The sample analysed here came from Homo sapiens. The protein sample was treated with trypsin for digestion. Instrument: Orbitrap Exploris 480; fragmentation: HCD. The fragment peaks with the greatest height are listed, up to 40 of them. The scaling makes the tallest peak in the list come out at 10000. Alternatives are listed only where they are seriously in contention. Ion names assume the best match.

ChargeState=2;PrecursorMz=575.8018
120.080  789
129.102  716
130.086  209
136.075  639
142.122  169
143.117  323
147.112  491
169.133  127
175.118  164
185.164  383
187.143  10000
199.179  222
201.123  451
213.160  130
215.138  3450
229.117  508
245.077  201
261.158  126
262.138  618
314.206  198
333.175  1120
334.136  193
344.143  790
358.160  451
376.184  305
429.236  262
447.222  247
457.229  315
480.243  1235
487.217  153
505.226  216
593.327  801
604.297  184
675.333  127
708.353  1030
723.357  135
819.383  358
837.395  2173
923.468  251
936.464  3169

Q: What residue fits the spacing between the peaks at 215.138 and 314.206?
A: The gap equals 99.068 and corresponds to valine (V), which has a residue mass of 99.068.

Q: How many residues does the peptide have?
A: 10 residues in total.

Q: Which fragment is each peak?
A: 147.112 y1+ | 262.138 y2+ | 333.175 y3+ | 480.243 y4+ | 593.327 y5+ | 708.353 y6+ | 837.395 y7+ | 936.464 y8+ | 215.138 b2+ | 314.206 b3+ | 129.102 y1-H2O+ | 130.086 y1-NH3+ | 819.383 y7-H2O+ | 187.143 a2+ | 185.164 int. LV-CO | 201.123 int. VE-CO | 213.160 int. LV | 229.117 int. VE | 245.077 int. ED | 261.158 int. LF | 334.136 int. FAD | 344.143 int. VED | 358.160 int. EDL | 376.184 int. DLF | 447.222 int. DLFA | 457.229 int. LVED | 505.226 int. EDLF | 120.080 F immonium

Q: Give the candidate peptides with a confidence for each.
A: TLVEDLFADK
Certainty: 99%

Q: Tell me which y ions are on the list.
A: y1, y2, y3, y4, y5, y6, y7 and y8.

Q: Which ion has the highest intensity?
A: The peak at m/z 187.143 comes from a2+, that is, the first 2 residues (TL), charge 1+, minus CO.

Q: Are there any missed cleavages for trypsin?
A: Missed sites: 0.

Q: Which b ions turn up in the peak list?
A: b2 and b3.